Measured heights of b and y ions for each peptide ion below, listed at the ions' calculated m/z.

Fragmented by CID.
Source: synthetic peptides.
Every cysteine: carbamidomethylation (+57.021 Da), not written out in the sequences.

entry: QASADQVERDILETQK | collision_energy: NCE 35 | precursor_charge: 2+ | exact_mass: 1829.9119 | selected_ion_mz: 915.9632
275.171; 2% = y(2)
287.135; 2% = b(3)
358.172; 7% = b(4)
376.219; 49% = y(3)
473.199; 10% = b(5)
493.239; 9% = b(9)(2+)
505.262; 38% = y(4)
550.752; 12% = b(10)(2+)
566.304; 10% = y(9)(2+)
601.258; 10% = b(6)
607.294; 9% = b(11)(2+)
618.346; 34% = y(5)
663.836; 12% = b(12)(2+)
679.867; 94% = y(11)(2+)
700.326; 100% = b(7)
728.357; 21% = b(13)(2+)
731.430; 60% = y(6)
737.381; 15% = y(12)(2+)
772.899; 16% = y(13)(2+)
778.881; 17% = b(14)(2+)
816.415; 30% = y(14)(2+)
829.369; 27% = b(8)
842.910; 47% = b(15)(2+)
846.457; 29% = y(7)
985.470; 26% = b(9)
1002.558; 40% = y(8)
1100.497; 41% = b(10)
1131.600; 19% = y(9)
1213.581; 39% = b(11)
1230.669; 10% = y(10)
1326.665; 39% = b(12)
1358.727; 25% = y(11)
1455.707; 67% = b(13)
1473.754; 8% = y(12)
1544.792; 3% = y(13)
1556.755; 15% = b(14)
1631.823; 2% = y(14)
1684.814; 15% = b(15)
1702.861; 5% = y(15)

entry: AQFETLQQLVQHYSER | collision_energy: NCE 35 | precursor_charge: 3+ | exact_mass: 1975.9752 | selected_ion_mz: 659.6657
200.103; 3% = b(2)
304.162; 1% = y(2)
346.162; 1% = y(5)(2+)
347.171; 2% = b(3)
391.194; 1% = y(3)
410.191; 1% = y(6)(2+)
459.725; 5% = y(7)(2+)
476.214; 2% = b(4)
554.257; 1% = y(4)
577.262; 1% = b(5)
580.296; 2% = y(9)(2+)
644.326; 6% = y(10)(2+)
690.346; 1% = b(6)
691.316; 1% = y(5)
700.868; 5% = y(11)(2+)
712.370; 1% = b(12)(2+)
751.392; 9% = y(12)(2+)
793.902; 1% = b(13)(2+)
815.913; 17% = y(13)(2+)
818.404; 2% = b(7)
819.374; 1% = y(6)
889.447; 100% = y(14)(2+)
901.939; 1% = b(15)(2+)
918.443; 1% = y(7)
946.463; 1% = b(8)
1031.527; 1% = y(8)
1059.547; 1% = b(9)
1158.615; 1% = b(10)
1159.585; 1% = y(9)
1286.674; 1% = b(11)
1287.644; 1% = y(10)

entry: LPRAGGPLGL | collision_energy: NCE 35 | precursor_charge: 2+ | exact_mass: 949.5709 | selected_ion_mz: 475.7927
132.102; 1% = y(1)
189.123; 39% = y(2)
211.144; 10% = b(2)
248.156; 1% = b(5)(2+)
302.207; 2% = y(3)
325.193; 60% = b(7)(2+)
381.735; 69% = b(8)(2+)
399.260; 15% = y(4)
410.245; 95% = b(9)(2+)
419.251; 93% = y(9)(2+)
438.282; 11% = b(4)
456.282; 9% = y(5)
495.304; 13% = b(5)
513.303; 2% = y(6)
552.325; 24% = b(6)
584.340; 7% = y(7)
649.378; 43% = b(7)
740.441; 11% = y(8)
762.462; 100% = b(8)
819.484; 38% = b(9)
837.494; 15% = y(9)

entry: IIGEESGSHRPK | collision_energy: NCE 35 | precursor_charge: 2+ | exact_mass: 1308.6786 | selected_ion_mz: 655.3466
227.175; 10% = b(2)
244.166; 22% = y(2)
284.197; 5% = b(3)
341.193; 2% = y(6)(2+)
384.709; 3% = y(7)(2+)
400.267; 19% = y(3)
413.239; 7% = b(4)
449.230; 12% = y(8)(2+)
513.752; 5% = y(9)(2+)
533.767; 37% = b(10)(2+)
537.326; 22% = y(4)
542.263; 100% = y(10)(2+)
542.282; 100% = b(5)
582.294; 7% = b(11)(2+)
598.805; 60% = y(11)(2+)
624.358; 17% = y(5)
629.314; 5% = b(6)
681.379; 31% = y(6)
686.336; 2% = b(7)
768.411; 58% = y(7)
773.368; 2% = b(8)
897.454; 43% = y(8)
910.427; 17% = b(9)
1026.496; 5% = y(9)
1066.528; 70% = b(10)
1083.518; 71% = y(10)
1196.602; 1% = y(11)

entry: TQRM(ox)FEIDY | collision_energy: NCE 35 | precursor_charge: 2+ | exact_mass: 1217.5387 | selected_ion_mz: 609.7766
182.081; 18% = y(1)
230.114; 10% = b(2)
267.129; 2% = b(4)(2+)
297.108; 19% = y(2)
386.215; 2% = b(3)
405.184; 9% = b(6)(2+)
410.192; 7% = y(3)
461.726; 10% = b(7)(2+)
495.223; 7% = y(7)(2+)
519.240; 100% = b(8)(2+)
533.250; 2% = b(4)
539.235; 4% = y(4)
559.253; 28% = y(8)(2+)
680.318; 7% = b(5)
686.303; 1% = y(5)
809.361; 20% = b(6)
833.339; 1% = y(6)
922.445; 39% = b(7)
989.440; 26% = y(7)
1037.472; 21% = b(8)
1117.498; 1% = y(8)